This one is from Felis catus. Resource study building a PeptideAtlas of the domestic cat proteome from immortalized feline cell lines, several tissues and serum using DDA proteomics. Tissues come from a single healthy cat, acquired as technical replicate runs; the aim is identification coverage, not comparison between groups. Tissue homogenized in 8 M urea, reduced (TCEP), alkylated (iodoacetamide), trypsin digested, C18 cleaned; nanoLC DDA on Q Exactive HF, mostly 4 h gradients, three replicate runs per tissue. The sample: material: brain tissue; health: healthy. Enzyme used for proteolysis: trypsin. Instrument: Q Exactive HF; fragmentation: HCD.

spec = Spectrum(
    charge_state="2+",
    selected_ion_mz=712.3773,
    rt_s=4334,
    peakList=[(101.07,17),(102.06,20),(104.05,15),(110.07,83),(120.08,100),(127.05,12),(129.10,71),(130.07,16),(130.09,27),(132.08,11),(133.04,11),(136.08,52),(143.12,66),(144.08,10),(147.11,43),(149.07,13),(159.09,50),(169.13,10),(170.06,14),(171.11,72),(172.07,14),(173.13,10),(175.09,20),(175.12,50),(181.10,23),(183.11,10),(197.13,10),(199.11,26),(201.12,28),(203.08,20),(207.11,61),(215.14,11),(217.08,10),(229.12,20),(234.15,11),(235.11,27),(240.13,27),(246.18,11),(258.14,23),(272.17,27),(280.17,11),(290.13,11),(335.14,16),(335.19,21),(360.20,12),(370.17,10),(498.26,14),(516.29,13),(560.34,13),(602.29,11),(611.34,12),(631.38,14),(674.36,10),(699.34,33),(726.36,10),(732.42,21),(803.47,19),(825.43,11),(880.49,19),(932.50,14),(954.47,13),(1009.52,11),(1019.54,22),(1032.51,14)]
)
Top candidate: GLSFSEATASNLVK (99%)
Mods: none | Theoretical neutral mass: 1422.7355 Da | Explained intensity: 36% | Bond coverage: 9 of 13 | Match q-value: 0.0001 | Observed mass: 1422.740 Da | Order not fixed by the main ion series: G1-L2, E6-A7, S10-L12
Ion assignments:
147.11  y1
246.18  y2
560.34  y5
631.38  y6
732.42  y7
932.50  y9
1019.54  y10
171.11  b2
258.14  b3
129.10  y1-H2O
130.09  y1-NH3
240.13  b3-H2O
143.12  a2
102.06  imm(E)
120.08  imm(F)